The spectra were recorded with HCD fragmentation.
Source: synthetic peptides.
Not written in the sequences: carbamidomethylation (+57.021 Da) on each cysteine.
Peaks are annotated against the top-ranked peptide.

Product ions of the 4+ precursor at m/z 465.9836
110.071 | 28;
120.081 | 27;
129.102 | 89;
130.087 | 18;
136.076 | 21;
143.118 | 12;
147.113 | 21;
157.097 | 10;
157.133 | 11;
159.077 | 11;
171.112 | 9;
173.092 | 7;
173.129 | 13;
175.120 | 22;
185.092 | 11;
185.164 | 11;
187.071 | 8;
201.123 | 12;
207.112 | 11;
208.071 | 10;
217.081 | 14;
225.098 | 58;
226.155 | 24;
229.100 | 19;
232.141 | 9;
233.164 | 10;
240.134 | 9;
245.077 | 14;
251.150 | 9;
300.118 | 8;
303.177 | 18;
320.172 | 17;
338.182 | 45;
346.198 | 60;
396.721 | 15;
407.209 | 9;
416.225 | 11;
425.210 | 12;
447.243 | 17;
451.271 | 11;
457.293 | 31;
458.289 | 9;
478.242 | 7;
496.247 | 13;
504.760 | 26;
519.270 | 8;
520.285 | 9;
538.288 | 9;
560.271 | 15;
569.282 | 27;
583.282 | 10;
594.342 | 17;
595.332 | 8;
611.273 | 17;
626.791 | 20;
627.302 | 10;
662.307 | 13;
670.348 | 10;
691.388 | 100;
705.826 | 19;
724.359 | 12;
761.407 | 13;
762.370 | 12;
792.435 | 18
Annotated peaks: 175.12 -> y1, 232.14 -> y2, 303.18 -> y3, 594.34 -> y5, 691.39 -> y6, 346.20 -> y6^2, 792.44 -> y7, 396.72 -> y7^2, 447.24 -> y8^2, 504.76 -> y9^2, 569.28 -> y10^2, 626.79 -> y11^2, 662.31 -> y12^2, 705.83 -> y13^2, 762.37 -> y14^2, 583.28 -> y16^3, 201.12 -> b2, 338.18 -> b3, 451.27 -> b4, 538.29 -> b5, 724.36 -> b7, 496.25 -> y9-NH3^2, 560.27 -> y10-H2O^2, 320.17 -> b3-H2O, 520.29 -> b5-H2O, 173.13 -> a2, 159.08 -> internal-SA, 187.07 -> internal-AD, 217.08 -> internal-DT, 225.10 -> internal-SH, 226.16 -> internal-PK, 245.08 -> internal-DE, 251.15 -> internal-HL, 110.07 -> H immonium, 136.08 -> Y immonium
Peptide: ISHLSADEDTTPKYAGR
Conf.: 99%
Theoretical neutral mass: 1859.9014 Da | Error: +2.1 ppm | Matched intensity: 63%